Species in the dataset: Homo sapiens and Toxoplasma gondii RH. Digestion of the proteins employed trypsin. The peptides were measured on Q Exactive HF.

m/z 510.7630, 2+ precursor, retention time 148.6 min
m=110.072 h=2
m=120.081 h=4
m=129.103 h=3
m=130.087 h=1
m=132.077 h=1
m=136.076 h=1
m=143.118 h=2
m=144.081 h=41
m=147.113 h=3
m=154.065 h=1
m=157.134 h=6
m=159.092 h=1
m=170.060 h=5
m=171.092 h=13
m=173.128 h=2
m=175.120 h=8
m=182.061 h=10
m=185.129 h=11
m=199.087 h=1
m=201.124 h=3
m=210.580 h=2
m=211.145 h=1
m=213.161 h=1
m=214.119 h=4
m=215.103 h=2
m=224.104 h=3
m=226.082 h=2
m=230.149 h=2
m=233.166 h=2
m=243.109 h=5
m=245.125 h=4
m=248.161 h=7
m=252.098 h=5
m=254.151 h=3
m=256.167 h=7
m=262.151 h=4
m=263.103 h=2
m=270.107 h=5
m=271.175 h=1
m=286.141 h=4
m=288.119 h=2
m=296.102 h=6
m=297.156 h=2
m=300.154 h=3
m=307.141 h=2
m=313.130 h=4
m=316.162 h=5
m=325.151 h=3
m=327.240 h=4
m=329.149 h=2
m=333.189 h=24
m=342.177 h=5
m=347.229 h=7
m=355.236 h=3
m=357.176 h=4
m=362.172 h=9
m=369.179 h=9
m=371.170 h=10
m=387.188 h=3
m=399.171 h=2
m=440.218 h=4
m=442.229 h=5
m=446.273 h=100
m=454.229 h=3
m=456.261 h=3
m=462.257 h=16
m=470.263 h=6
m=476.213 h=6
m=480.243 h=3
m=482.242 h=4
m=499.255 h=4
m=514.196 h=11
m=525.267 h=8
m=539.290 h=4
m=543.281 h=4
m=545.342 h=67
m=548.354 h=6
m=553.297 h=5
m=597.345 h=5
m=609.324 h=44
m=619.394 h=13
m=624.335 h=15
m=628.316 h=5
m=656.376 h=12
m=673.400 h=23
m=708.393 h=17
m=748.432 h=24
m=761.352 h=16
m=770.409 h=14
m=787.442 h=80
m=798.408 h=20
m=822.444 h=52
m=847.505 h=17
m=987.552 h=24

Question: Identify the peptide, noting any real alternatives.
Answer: M(+15.99)AEQVALSR
Reliability: 90%
Lower-ranked matches: M(+15.99)AEQVLASR [5%]
The peaks leave doubt about the order of one residue pair.

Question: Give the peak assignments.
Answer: 446.273 y4, 545.342 y5, 673.400 y6, 656.376 y6-NH3, 175.120 y1, 357.176 internal EQV, 262.151 y2, 245.125 y2-NH3, 329.149 internal AEQ

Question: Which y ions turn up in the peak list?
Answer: y1, y2, y4, y5 and y6.

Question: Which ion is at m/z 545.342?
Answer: The peak at m/z 545.342 comes from y5, that is, the last 5 residues (VALSR), charge 1+.